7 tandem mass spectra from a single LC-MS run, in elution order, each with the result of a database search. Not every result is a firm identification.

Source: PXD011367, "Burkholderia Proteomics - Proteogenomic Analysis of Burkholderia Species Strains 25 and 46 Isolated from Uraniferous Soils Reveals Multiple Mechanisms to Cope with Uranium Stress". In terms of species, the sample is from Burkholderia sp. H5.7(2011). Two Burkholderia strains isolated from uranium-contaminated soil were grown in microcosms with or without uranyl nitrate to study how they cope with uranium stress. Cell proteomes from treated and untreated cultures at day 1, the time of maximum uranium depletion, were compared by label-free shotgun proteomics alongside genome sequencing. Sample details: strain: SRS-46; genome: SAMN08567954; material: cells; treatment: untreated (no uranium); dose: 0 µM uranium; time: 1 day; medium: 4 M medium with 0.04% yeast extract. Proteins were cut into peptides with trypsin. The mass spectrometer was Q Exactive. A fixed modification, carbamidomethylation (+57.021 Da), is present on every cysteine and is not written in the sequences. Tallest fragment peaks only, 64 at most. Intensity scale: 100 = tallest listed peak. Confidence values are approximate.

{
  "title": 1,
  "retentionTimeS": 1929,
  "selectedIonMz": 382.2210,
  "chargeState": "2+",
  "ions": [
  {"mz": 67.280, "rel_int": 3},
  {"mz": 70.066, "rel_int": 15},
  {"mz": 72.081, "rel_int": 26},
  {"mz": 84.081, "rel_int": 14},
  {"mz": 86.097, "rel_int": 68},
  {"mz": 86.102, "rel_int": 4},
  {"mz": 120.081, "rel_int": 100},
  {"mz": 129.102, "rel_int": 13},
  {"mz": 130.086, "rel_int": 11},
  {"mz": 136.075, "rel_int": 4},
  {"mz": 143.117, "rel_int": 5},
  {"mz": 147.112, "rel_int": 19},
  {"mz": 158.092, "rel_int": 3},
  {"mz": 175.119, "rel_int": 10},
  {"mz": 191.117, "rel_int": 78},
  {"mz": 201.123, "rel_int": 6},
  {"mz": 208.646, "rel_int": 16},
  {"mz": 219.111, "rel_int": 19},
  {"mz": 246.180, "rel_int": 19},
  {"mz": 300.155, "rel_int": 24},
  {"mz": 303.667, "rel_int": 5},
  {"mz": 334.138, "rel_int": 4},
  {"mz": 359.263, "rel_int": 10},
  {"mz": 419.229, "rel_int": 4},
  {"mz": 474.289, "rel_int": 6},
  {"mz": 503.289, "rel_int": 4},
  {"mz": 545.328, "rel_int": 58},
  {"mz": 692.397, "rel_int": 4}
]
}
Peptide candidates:
1. AFADIVK, probability 0.95
Theoretical neutral mass: 762.4276 Da; Error: -0.2 ppm; Matched intensity: 85%; Bond coverage: 6 of 6; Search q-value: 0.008; Measured neutral mass: 762.427 Da; Stretches of unproven order: none
Fragment assignments: 120.081 immonium F | 191.117 a_2 | 86.097 immonium L/I | 545.328 y_5 | 72.081 immonium V | 300.155 internal ADI | 147.112 y_1 | 246.180 y_2 | 219.111 b_2 | 84.081 immonium K-NH3 | 129.102 y_1-H2O | 130.086 y_1-NH3 | 359.263 y_3 | 474.289 y_4 | 334.138 internal FAD | 692.397 y_6

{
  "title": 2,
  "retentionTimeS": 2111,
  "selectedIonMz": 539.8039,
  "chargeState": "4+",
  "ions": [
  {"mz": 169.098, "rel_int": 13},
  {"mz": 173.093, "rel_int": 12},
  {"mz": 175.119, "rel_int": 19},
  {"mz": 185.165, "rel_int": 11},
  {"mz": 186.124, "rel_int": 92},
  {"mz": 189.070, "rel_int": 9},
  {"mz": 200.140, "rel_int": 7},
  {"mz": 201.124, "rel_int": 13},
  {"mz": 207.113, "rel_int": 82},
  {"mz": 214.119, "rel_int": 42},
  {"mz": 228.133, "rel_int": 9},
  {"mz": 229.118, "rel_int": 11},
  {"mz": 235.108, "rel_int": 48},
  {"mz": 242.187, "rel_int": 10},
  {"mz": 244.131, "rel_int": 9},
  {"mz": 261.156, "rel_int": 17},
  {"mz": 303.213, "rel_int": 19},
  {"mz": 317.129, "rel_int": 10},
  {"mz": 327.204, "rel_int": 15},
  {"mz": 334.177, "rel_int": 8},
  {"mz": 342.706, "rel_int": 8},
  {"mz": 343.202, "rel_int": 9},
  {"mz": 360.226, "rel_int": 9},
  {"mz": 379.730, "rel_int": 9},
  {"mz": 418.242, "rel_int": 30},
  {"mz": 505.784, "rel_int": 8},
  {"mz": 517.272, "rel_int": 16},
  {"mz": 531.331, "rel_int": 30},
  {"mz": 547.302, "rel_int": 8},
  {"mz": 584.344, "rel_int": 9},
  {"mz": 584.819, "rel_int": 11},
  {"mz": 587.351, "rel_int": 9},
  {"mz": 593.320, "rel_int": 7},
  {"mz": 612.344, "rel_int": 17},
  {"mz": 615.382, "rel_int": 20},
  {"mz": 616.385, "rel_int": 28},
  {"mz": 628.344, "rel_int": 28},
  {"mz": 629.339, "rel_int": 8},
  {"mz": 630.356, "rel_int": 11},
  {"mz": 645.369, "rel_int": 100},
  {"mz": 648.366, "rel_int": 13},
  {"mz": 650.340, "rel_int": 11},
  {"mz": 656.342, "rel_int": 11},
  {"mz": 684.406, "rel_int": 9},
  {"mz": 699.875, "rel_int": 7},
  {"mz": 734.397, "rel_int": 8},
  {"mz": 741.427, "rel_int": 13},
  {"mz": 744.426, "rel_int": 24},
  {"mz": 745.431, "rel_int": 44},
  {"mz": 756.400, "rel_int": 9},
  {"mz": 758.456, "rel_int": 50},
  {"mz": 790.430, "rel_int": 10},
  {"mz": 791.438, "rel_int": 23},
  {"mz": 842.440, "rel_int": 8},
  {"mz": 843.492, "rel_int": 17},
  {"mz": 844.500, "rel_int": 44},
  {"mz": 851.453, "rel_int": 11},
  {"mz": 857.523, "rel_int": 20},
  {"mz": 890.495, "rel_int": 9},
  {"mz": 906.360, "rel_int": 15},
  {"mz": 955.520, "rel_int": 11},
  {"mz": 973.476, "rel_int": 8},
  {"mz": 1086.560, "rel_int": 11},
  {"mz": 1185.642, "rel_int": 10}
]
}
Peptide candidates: no confident match
Measured neutral mass: 2155.186 Da

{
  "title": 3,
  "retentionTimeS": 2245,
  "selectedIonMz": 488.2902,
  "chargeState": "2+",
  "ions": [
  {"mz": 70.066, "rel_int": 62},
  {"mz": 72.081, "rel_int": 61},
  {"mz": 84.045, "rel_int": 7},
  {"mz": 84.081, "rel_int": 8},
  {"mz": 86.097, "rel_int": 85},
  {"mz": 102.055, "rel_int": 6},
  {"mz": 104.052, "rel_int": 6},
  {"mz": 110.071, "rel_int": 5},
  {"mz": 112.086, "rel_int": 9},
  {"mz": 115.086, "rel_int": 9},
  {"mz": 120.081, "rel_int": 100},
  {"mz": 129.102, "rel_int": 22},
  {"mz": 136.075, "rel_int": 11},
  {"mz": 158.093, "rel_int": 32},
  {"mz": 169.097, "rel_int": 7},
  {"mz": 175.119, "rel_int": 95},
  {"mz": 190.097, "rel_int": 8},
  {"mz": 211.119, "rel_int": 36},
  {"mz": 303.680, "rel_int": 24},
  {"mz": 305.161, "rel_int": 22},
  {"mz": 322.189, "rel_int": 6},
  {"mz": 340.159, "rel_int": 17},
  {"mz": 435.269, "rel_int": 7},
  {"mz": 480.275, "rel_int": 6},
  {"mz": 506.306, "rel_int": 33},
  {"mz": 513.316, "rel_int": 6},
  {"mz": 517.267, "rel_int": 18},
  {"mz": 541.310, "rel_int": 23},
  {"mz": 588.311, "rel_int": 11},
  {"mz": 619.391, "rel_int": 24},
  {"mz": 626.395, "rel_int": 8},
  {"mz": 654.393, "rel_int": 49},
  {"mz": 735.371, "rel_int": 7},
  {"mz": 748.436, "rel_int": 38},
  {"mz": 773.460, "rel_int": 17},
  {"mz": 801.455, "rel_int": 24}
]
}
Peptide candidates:
1. AREIALFR, probability 0.98
Theoretical neutral mass: 974.5661 Da; Error: -0.3 ppm; Matched intensity: 69%; Bond coverage: 6 of 7; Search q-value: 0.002; Measured neutral mass: 974.566 Da; Stretches of unproven order: A1-R2
Fragment assignments: 120.081 immonium F | 175.119 y_1 | 86.097 immonium L/I | 654.393 b_6 | 748.436 y_6 | 211.119 b_2-NH3 | 506.306 y_4 | 158.093 y_1-NH3 | 619.391 y_5 | 801.455 b_7 | 541.310 b_5 | 305.161 y_2-NH3 | 340.159 b_3-NH3 | 112.086 immonium R-NH3 | 626.395 a_6 | 84.045 immonium E-H2O | 435.269 y_3 | 102.055 immonium E | 513.316 a_5 | 322.189 y_2

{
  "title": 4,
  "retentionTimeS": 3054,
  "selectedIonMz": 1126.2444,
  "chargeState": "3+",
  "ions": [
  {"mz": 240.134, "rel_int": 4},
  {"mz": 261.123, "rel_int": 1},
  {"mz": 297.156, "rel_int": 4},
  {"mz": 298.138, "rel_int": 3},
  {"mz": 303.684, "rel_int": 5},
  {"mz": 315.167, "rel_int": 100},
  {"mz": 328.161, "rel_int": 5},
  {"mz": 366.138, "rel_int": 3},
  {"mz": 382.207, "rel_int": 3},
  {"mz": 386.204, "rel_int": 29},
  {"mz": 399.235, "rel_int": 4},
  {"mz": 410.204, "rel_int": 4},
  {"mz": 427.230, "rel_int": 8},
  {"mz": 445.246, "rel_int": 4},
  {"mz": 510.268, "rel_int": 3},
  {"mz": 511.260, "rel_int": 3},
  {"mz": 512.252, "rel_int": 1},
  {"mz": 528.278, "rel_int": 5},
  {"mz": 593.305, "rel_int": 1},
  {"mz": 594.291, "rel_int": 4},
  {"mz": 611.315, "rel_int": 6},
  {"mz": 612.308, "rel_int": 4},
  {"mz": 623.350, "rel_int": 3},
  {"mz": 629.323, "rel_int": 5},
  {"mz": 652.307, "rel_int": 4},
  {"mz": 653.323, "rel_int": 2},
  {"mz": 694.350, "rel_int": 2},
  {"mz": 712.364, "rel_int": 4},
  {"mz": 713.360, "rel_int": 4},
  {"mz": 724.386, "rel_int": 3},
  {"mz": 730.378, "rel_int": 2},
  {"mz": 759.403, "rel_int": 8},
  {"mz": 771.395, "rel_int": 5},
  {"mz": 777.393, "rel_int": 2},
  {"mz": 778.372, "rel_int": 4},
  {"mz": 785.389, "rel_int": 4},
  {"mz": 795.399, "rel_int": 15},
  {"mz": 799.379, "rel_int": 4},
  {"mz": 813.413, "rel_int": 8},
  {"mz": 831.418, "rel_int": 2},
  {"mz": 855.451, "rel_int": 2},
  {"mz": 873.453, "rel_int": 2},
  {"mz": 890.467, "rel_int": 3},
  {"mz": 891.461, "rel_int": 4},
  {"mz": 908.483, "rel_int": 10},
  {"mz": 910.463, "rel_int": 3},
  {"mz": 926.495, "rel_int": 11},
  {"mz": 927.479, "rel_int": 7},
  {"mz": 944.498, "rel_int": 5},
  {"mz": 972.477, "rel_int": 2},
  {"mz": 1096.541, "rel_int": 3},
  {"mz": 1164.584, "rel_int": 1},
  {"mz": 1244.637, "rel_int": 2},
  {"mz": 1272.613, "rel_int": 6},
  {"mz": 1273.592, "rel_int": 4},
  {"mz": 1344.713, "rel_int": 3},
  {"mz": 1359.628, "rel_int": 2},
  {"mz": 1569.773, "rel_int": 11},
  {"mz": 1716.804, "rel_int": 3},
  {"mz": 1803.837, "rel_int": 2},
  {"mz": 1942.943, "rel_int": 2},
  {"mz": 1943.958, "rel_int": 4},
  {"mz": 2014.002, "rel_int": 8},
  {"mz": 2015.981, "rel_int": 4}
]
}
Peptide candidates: unassigned
Measured neutral mass: 3375.711 Da

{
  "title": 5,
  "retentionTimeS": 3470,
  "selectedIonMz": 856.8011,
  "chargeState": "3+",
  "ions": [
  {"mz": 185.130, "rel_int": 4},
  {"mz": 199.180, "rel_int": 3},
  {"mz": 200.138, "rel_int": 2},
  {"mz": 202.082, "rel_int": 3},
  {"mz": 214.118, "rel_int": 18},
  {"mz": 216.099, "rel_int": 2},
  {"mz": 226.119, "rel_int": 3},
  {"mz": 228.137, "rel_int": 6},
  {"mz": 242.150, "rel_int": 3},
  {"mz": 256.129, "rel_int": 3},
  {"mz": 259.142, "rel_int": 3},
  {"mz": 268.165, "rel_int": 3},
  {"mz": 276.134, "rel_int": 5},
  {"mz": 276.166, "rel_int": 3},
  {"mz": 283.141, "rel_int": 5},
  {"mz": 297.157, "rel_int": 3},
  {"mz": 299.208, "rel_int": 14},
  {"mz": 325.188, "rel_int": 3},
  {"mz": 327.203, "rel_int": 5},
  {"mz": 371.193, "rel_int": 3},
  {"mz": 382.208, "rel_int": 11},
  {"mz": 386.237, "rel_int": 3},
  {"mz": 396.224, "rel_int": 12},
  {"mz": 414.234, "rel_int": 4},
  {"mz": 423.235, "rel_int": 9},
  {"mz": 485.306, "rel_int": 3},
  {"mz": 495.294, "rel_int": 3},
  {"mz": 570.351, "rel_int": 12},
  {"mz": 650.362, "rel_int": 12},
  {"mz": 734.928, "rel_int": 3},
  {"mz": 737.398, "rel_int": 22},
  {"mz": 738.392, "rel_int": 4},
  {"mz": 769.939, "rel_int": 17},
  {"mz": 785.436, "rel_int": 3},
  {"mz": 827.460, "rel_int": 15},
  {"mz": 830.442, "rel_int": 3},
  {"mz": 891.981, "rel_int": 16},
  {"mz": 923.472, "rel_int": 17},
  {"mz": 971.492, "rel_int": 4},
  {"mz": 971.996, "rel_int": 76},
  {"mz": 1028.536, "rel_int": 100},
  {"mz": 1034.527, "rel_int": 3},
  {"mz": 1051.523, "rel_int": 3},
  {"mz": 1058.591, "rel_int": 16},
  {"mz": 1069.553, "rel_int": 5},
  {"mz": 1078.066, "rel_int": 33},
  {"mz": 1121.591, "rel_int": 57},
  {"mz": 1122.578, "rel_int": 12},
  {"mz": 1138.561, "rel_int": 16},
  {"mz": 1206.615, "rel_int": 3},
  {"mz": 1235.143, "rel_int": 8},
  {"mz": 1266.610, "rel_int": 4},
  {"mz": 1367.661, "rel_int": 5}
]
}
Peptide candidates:
1. VGGLSVVCEDAAAAERVLGQLAGAVR, probability 0.90
Theoretical neutral mass: 2567.3490 Da; Error: +12.6 ppm; Matched intensity: 46%; Bond coverage: 6 of 25; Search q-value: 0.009; Measured neutral mass: 2567.381 Da; Stretches of unproven order: V7-E15, R16-R26
Fragment assignments: 1028.536 y_20 2+ | 1121.591 y_22 2+ | 1078.066 y_21 2+ | 214.118 b_3 | 299.208 a_4 | 396.224 b_5-H2O | 570.351 y_11 2+ | 1235.143 y_25 2+ | 1069.553 y_21-NH3 2+ | 327.203 b_4 | 414.234 b_5 | 185.130 internal LA | 495.294 b_6-H2O | 386.237 a_5 | 242.150 internal QL

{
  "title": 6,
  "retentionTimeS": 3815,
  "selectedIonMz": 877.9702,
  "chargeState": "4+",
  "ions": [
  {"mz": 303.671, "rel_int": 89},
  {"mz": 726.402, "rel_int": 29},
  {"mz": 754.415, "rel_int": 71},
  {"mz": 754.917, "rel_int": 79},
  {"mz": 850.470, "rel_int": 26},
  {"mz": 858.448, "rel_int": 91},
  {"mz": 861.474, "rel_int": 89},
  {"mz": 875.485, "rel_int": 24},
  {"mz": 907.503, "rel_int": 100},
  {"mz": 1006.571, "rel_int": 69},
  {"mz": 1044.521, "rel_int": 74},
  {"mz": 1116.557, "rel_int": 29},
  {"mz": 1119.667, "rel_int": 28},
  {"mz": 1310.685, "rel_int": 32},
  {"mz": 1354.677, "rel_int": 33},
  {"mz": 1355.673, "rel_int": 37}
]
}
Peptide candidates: unidentified
Measured neutral mass: 3507.852 Da

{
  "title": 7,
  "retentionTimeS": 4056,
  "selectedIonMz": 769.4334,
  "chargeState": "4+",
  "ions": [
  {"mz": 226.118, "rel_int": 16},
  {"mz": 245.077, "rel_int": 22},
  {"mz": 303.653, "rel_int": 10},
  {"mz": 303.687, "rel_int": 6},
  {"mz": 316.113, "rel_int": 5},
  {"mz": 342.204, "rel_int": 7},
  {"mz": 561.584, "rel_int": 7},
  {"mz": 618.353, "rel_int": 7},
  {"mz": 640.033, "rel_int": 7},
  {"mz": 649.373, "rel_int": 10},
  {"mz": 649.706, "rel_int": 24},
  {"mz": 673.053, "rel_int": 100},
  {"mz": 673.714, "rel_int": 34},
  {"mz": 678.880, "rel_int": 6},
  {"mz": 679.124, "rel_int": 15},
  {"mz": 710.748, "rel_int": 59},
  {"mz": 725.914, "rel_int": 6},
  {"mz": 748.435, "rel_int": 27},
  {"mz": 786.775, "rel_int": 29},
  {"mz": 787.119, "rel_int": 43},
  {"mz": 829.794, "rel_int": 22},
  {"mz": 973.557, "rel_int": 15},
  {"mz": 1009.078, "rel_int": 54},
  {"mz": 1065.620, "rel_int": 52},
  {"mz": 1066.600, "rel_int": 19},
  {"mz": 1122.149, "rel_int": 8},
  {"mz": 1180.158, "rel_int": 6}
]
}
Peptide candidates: unknown
Measured neutral mass: 3073.704 Da